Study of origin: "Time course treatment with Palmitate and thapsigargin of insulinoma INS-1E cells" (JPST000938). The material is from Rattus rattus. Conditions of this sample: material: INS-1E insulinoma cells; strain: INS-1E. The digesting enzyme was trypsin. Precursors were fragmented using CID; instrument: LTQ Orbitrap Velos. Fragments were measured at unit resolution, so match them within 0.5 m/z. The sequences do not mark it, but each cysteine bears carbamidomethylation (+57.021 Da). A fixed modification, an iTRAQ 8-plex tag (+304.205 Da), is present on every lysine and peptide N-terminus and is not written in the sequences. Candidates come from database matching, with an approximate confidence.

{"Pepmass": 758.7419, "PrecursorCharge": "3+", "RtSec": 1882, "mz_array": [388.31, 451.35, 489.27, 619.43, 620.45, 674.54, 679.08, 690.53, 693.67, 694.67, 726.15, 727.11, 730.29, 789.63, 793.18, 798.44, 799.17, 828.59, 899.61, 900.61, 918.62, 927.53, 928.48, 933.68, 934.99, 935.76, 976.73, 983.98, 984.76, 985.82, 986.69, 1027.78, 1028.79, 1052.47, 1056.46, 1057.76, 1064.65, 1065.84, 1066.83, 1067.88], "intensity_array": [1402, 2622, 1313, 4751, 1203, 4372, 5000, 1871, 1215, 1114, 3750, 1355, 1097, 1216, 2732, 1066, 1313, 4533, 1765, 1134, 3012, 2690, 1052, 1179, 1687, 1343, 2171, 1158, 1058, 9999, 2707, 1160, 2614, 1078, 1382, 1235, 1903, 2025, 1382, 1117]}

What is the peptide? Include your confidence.
TASFSESRADEVAPAK, very strong

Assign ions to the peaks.
451.35,y1+
619.43,y3+
620.45,y3+ isotope
674.54,y10++
679.08,b10++
690.53,y4+
789.63,y5+
793.18,b12++
798.44,b5+
828.59,b13++
899.61,y14++
918.62,y6+
927.53,b6+
928.48,b6+ isotope
934.99,y15++

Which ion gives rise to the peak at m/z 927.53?
The peak at m/z 927.53 is assigned to b6+, which represents the first 6 residues (TASFSE), charge 1+.

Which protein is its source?
ATP-citrate synthase (Acly, P16638, Rattus norvegicus), residues 452 to 467.

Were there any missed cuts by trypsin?
Yes, 1: after R8.